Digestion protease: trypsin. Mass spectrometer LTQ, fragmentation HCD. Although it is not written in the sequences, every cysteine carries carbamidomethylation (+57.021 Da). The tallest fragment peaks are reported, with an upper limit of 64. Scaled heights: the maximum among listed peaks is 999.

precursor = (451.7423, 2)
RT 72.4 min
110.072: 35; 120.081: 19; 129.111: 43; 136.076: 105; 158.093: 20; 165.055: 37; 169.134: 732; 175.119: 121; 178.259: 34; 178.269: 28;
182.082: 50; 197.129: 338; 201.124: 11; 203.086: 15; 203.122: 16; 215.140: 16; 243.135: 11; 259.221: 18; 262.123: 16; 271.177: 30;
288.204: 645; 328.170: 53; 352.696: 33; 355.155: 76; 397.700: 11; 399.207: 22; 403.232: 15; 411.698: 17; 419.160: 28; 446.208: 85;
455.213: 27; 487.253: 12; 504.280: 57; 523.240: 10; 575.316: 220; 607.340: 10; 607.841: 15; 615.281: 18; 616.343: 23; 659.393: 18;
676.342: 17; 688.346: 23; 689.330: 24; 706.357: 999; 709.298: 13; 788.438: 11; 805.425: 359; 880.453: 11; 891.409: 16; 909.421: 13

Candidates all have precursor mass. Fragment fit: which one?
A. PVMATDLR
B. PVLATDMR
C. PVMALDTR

A
The b and y ions that match come to 11 for A, 4 for B and 8 for C.

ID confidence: 0.99
Ion assignments: 175.119: y1, 288.204: y2, 403.232: y3, 504.280: y4, 575.316: y5, 706.357: y6, 805.425: y7, 197.129: b2, 328.170: b3, 399.207: b4, 615.281: b6, 158.093: y1-NH3, 271.177: y2-NH3, 487.253: y4-NH3, 688.346: y6-H2O, 689.330: y6-NH3, 169.134: a2, 203.086: internal MA, 419.160: internal MATD